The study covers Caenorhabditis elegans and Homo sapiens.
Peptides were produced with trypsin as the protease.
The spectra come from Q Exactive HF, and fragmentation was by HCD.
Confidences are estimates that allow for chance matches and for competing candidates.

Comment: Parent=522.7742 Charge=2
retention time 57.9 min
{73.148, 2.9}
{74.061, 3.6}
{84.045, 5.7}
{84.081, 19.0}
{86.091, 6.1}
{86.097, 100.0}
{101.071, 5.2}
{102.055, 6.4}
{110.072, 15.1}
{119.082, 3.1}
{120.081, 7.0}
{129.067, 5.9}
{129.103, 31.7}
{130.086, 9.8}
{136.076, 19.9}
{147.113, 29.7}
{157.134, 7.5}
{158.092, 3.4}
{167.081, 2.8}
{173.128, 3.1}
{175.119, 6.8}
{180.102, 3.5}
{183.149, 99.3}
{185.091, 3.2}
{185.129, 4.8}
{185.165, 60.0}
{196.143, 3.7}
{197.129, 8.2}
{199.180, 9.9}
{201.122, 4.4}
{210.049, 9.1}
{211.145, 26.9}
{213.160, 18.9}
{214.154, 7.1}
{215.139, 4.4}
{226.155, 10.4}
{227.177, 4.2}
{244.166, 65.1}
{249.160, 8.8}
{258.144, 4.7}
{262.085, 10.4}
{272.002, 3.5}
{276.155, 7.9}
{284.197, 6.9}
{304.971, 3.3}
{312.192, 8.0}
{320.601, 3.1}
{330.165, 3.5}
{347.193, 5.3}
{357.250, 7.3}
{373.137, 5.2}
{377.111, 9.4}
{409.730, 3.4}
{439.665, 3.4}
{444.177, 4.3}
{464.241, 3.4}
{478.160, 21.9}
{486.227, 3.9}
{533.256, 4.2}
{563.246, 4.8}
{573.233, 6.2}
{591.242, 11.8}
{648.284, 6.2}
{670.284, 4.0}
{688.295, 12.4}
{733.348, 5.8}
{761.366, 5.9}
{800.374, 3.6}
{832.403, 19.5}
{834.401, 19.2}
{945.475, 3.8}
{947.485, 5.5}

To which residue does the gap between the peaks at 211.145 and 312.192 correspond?
The separation is 101.047, consistent with threonine (T) at residue mass 101.048.

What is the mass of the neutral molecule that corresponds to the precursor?
Neutral mass = 2 × (m/z − 1.00728) = 1043.534 Da.

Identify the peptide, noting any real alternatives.
1. PITC[Carbamidomethyl]TDIPK: 98%

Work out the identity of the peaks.
74.061: imm. T
84.081: imm. K-17
86.097: imm. L/I
129.103: y1-18
130.086: y1-17
147.113: y1
183.149: a2
197.129: int(IT-18)
211.145: b2
215.139: int(IT)
226.155: y2-18
244.166: y2
262.085: int(TC[Carbamidomethyl])
284.197: a3
312.192: b3
330.165: int(TDI)
357.250: y3
377.111: int(C[Carbamidomethyl]TD)
478.160: int(TC[Carbamidomethyl]TD)
670.284: b6-18
688.295: b6
733.348: y6
834.401: y7
947.485: y8
Apparently also in the isolation window: VIAIDDAAEK, 2+, precursor 522.78. Ions: b2 213.160, y2 276.155, y3 347.193, y5 533.256, y6 648.284, y7 761.366, y8 832.403